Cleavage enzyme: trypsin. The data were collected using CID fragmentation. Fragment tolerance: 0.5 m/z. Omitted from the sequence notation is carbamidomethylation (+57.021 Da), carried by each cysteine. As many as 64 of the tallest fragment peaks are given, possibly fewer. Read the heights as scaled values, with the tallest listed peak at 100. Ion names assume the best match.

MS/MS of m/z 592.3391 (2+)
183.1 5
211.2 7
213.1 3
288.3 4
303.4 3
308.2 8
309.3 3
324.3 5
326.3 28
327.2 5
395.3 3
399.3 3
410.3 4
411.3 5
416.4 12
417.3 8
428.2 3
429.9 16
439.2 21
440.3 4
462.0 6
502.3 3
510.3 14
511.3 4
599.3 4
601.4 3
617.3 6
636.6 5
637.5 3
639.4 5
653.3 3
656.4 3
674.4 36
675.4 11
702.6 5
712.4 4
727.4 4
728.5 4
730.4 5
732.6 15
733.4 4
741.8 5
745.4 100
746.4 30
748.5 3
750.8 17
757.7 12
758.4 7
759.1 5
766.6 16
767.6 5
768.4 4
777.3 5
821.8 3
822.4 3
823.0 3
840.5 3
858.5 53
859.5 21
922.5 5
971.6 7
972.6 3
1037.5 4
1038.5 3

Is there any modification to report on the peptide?
No, there is none to report.

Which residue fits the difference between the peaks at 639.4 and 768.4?
The separation is 129.0, consistent with glutamate (E) at residue mass 129.0.

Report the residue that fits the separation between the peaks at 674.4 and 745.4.
The gap equals 71.0 and corresponds to alanine (A), which has a residue mass of 71.0.

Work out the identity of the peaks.
213.1	b2+
303.4	y2+
308.2	b3-H2O+
326.3	b3+
399.3	y3-NH3+
411.3	a4+
416.4	y3+
429.9	y7++
439.2	b4+
440.3	b4+ isotope
510.3	b5+
511.3	b5+ isotope
639.4	b6+
656.4	y5-H2O+
674.4	y5+
675.4	y5+ isotope
727.4	y6-H2O+
745.4	y6+
746.4	y6+ isotope
768.4	b7+
840.5	y7-H2O+
858.5	y7+
859.5	y7+ isotope
971.6	y8+
972.6	y8+ isotope
1037.5	b9+
1038.5	b9+ isotope

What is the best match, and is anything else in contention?
* DPLLAEEIRK | 99%

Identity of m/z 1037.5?
The identity of the m/z 1037.5 peak is b9+: the first 9 residues (DPLLAEEIR), charge 1+.

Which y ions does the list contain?
y2, y3, y5, y6, y7 and y8.

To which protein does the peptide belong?
Flagellar motor switch protein FliG (B9G79_02455, A0A1Z3N547, Bdellovibrio bacteriovorus), residues 233 to 242 (shared; other genes: 2).

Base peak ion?
m/z 745.4 corresponds to y6+, i.e. the last 6 residues (AEEIRK), charge 1+.